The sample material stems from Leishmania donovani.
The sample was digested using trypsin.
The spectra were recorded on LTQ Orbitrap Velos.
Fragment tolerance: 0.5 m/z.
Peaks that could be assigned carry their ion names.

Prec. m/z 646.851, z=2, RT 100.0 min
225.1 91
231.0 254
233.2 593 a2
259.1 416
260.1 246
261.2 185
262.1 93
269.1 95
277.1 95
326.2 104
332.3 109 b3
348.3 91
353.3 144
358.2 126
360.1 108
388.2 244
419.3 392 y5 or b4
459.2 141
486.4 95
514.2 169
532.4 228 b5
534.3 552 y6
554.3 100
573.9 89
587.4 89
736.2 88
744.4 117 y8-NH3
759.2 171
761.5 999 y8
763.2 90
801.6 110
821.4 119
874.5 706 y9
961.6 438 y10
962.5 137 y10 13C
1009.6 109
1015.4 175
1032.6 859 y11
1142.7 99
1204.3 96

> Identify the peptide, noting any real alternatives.
FLASLQVDGGSAK
Probability correct: 0.99

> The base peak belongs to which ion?
Ion: y8. m/z: 761.5. Corresponds to the last 8 residues (QVDGGSAK), charge 1+.

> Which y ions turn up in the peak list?
y6, y8, y9, y10 and y11.

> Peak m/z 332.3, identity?
The peak at m/z 332.3 belongs to b3, i.e. the first 3 residues (FLA), charge 1+.

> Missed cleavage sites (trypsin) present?
None.